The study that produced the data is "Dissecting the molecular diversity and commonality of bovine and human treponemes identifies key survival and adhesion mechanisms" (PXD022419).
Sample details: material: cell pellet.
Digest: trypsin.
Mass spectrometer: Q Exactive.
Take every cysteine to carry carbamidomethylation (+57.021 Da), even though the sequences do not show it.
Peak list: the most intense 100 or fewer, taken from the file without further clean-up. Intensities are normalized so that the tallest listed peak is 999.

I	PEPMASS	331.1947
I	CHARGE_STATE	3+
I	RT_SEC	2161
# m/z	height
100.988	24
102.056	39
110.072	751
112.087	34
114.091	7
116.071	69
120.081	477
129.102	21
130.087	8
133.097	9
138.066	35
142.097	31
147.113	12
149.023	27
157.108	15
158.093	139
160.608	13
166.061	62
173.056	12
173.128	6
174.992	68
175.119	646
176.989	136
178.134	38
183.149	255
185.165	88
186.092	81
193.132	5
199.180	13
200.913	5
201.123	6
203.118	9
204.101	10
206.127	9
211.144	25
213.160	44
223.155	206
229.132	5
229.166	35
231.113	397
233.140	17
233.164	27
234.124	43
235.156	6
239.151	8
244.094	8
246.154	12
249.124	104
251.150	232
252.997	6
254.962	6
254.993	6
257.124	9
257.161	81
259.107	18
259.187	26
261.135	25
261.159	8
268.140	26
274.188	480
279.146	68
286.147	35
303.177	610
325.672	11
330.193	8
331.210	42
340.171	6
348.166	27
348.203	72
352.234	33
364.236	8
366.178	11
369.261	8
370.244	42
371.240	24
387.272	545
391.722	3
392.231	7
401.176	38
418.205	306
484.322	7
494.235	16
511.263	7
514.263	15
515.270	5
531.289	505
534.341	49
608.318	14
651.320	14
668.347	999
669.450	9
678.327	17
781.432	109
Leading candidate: LPIHLDGAR
ID confidence: secure
Residues the ladder does not order: L1-P2
Marked peaks: 110.072 = imm(H) | 112.087 = imm(R-NH3) | 157.108 = y1-H2O | 158.093 = y1-NH3 | 173.056 = DG internal | 175.119 = y1 | 183.149 = a2 | 193.132 = b2-H2O | 211.144 = b2 | 223.155 = IH-CO internal | 229.132 = y2-NH3 | 244.094 = DGA internal | 246.154 = y2 | 251.150 = IH internal | 286.147 = y3-NH3 | 303.177 = y3 | 325.672 = y6-H2O++ | 348.203 = PIH internal | 364.236 = IHL internal | 366.178 = HLD internal | 401.176 = y4-NH3 | 418.205 = y4 | 514.263 = y5-NH3 | 515.270 = y5-NH3 isotope | 531.289 = y5 | 651.320 = y6-NH3 | 668.347 = y6 | 781.432 = y7